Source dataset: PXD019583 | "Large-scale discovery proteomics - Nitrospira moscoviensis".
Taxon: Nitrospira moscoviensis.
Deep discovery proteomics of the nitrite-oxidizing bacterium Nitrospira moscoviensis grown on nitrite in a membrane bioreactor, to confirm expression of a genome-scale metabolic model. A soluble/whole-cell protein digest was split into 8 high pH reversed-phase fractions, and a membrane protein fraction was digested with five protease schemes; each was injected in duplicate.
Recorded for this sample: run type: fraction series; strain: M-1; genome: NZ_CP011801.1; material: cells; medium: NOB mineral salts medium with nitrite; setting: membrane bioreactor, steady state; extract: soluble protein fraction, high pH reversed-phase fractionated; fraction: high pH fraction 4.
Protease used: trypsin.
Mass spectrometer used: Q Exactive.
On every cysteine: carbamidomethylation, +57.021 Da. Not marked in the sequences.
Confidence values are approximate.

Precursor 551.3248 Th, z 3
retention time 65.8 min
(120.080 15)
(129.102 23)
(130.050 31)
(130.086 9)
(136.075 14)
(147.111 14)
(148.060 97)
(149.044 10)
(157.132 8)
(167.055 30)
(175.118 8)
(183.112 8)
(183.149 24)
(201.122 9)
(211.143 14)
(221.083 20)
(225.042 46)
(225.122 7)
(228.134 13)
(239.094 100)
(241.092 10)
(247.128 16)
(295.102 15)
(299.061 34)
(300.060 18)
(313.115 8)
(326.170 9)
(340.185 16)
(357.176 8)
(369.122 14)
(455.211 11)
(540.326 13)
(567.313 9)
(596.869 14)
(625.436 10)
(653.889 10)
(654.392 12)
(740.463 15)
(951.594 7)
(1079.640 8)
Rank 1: KKGVLVDPIELNVVE (0.99)
Mods: none | Formula: C75H130N18O23 | Theoretical neutral mass: 1650.9556 Da | Cleavages seen: 8 of 14 | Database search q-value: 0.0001 | Protein match: NIL domain-containing protein (NITMOv2_2401, A0A0K2GCX8) | Observed mass: 1650.953 Da | Order not shown by the fragments: G3-V6, P8-E10
Explained peaks:
y(1)	148.060
y(2)	247.128
b(2)²⁺	129.102
b(6)	625.436
b(7)	740.463
b(10)	1079.640
b(10)²⁺	540.326
b(11)²⁺	596.869
b(12)²⁺	653.889
y(1)-H2O	130.050
internal DPI	326.170
internal PIE	340.185
internal ELN	357.176
internal DPIE	455.211
internal PIELN	567.313
b(12)²⁺ iso1	654.392